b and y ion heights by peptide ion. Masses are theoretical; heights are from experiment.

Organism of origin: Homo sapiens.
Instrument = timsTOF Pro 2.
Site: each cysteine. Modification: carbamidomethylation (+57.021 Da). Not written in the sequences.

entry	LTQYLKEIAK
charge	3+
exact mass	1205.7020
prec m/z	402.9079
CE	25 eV
331.2340 1.00 "y3+"
432.7631 0.72 "y7++"
460.2766 0.67 "y4+"
547.3162 0.87 "y9++"
588.3715 0.50 "y5+"
701.4556 0.85 "y6+"
864.5189 0.76 "y7+"
876.4825 0.39 "b7+"
989.5666 0.19 "b8+"

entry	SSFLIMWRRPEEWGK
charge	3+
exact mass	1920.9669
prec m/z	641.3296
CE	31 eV
322.1397 0.33 "b3+"
390.2136 0.32 "y3+"
435.2238 0.55 "b4+"
548.3079 0.28 "b5+"
589.3186 0.44 "b9++"
622.3202 0.20 "y9++"
679.3484 0.57 "b6+"
687.8404 0.58 "y10++"
744.3824 0.61 "y11++"
745.3515 0.28 "y6+"
766.8876 0.43 "b12++"
800.9245 0.30 "y12++"
859.9272 0.61 "b13++"
874.4587 1.00 "y13++"
888.4379 0.41 "b14++"
917.9747 0.31 "y14++"

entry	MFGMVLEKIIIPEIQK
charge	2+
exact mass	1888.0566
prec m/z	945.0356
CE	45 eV
275.1714 0.86 "y2+"
336.1376 0.69 "b3+"
388.2554 0.52 "y3+"
467.1781 0.60 "b4+"
517.2980 0.38 "y4+"
566.2465 1.00 "b5+"
614.3508 0.92 "y5+"
679.3306 0.83 "b6+"
727.4349 0.45 "y6+"
808.3732 0.36 "b7+"
840.5189 0.95 "y7+"
936.4681 0.67 "b8+"
953.6030 0.88 "y8+"
1049.5522 0.23 "b9+"
1081.6980 0.53 "y9+"
1162.6362 0.32 "b10+"
1210.7406 0.38 "y10+"
1275.7203 0.32 "b11+"
1323.8246 0.31 "y11+"

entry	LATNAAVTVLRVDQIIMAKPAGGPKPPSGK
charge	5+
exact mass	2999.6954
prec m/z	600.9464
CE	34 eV
286.1761 0.59 "b3+"
388.2191 0.45 "y4+"
485.2718 0.35 "y5+"
496.7798 0.75 "y11++"
542.2933 0.28 "b6+"
560.8273 0.76 "y12++"
596.3458 0.35 "y13++"
613.3668 0.51 "y6+"
661.8661 1.00 "y14++"
662.8828 0.67 "b13++"
710.4196 0.43 "y7+"
718.4081 0.54 "y15++"
767.4410 0.31 "y8+"
783.4541 0.12 "b15++"
824.4625 0.31 "y9+"
895.4996 0.41 "y10+"
992.5524 0.21 "y11+"
1120.6473 0.41 "y12+"
1191.6844 0.51 "y13+"
1209.7314 0.36 "b12+"

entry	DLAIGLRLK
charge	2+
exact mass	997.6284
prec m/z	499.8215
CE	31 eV
260.1969 0.36 "y2+"
300.1554 0.23 "b3+"
416.2980 0.26 "y3+"
470.2609 0.20 "b5+"
529.3820 0.96 "y4+"
583.3450 0.16 "b6+"
699.4875 1.00 "y6+"
739.4461 0.21 "b7+"
852.5302 0.19 "b8+"